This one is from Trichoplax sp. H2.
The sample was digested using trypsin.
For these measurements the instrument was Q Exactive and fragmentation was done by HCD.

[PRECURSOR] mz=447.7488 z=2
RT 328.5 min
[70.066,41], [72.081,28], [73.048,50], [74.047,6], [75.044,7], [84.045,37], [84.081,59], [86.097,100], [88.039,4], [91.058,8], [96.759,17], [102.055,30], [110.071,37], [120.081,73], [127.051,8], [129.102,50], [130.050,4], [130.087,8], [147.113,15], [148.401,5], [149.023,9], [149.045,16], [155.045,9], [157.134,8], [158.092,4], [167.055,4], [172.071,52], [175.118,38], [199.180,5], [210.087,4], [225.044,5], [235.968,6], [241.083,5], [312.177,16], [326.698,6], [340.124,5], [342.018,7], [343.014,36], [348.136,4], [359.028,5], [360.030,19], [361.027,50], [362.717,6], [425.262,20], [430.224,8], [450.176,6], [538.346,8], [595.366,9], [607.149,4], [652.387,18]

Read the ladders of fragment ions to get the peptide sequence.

Precursor m/z = 447.7488, charge = 2+, neutral mass = 893.483 Da.

We read the y series from the C-terminus, starting from water plus a proton (19.018):
y1 175.118: +156.100 = R
y2 312.177: +137.059 = H
y3 425.262: +113.085 = L/I
y4 538.346: +113.084 = L/I
y5 595.366: +57.020 = G
y6 652.387: +57.021 = G
Remainder from the last y ion to MH+: 242.10 = tentatively N + Q, order unknown

So far the sequence reads <242.10>GGLLHR, with masses in place of the unread parts. Each L may be isoleucine.

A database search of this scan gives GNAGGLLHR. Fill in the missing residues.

- GNA: calculated 242.102, observed 242.10
The peptide's calculated mass is 893.483 Da.

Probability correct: 99%
Labelled peaks:
86.097: immonium L/I
110.071: immonium H
155.045: b2-17
158.092: y1-17
172.071: b2
175.118: y1
312.177: y2
326.698: y6^2+
340.124: b5-17
425.262: y3
538.346: y4
595.366: y5
652.387: y6